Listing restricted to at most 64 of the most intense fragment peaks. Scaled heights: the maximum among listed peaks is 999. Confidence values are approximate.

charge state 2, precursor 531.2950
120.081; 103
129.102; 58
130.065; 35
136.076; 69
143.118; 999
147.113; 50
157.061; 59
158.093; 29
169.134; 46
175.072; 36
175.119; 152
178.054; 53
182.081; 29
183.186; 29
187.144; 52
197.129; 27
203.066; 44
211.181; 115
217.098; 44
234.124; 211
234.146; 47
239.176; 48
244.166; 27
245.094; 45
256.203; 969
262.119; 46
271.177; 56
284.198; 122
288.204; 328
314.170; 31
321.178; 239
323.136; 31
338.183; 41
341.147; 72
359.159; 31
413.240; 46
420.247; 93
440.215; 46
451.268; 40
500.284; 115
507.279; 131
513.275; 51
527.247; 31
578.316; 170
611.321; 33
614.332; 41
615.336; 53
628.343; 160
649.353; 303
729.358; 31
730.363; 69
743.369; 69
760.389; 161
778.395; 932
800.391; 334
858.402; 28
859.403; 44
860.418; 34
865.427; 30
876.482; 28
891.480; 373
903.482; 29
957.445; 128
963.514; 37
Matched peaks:
y1-H2O	129.10
a1	143.12
y1	147.11
internal-SS-H2O	157.06
internal-SS	175.07
y2	234.15
a2	256.20
b2	284.20
internal-LEA	314.17
y3	321.18
internal-EAAS	359.16
b3	413.24
y4	420.25
y5	507.28
y6	578.32
y7	649.35
y8-H2O	760.39
y8	778.40
y9	891.48
Candidate sequences:
  [Carbamidomethyl]-LLEAASVSSK, moderate

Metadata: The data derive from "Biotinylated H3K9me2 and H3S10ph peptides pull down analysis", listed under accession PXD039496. Source species: Mus musculus. Recorded for this sample: strain: EGFP-SSC cell line; material: spermatogonial stem cell lysate; time: 48 h differentiation co-culture; extract: biotin-streptavidin peptide pull-down, on-bead digest. Proteins were cut into peptides with trypsin. Run on Orbitrap Fusion Lumos. Charge deconvolution was applied to those fragments whose charge was readable.